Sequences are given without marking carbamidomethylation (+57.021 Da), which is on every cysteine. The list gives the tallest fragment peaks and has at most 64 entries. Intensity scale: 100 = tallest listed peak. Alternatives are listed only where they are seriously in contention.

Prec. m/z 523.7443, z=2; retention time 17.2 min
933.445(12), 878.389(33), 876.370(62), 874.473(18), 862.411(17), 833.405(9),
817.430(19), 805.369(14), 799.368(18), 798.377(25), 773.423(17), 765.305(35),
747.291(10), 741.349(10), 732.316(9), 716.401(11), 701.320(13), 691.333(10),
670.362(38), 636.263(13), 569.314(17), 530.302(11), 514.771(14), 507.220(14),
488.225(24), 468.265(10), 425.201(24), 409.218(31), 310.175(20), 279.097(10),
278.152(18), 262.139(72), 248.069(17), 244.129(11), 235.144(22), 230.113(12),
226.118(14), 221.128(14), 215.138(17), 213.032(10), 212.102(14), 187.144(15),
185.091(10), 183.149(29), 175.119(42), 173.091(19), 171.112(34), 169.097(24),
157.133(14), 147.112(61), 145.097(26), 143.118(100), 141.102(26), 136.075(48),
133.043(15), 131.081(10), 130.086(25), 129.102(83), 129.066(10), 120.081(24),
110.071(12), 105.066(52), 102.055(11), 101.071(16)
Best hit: AVGSGSDYYK (confidence 0.99)
Modifications: none; Molecular formula: C46H67N11O17; Precursor error: +2.3 ppm; Backbone bonds with an ion: 5 of 9; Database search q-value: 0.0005; Residues the ladder does not order: G3-S4, G5-Y8
What each peak is:
129.102	y(1)-H2O
130.086	y(1)-NH3
136.075	imm Y
143.118	a(2)
147.112	y(1)
171.112	b(2)
226.118	int VGS-H2O
244.129	int VGS
310.175	y(2)
488.225	y(9)++
732.316	y(6)
876.370	y(8)
Probably mixed in: TATGSVLQNR (2+, m/z 523.78): b(2) 173.091, y(1) 175.119, y(4) 530.302, y(6) 716.401, y(7) 773.423, y(8) 874.473

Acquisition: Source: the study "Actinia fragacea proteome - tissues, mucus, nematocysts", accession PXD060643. In terms of species, the sample is from Actinia fragacea. Sample details: material: nematocysts; extract: SDT buffer protein extract, trypsin digest. The digesting enzyme was trypsin. The mass spectrometer was Q Exactive HF.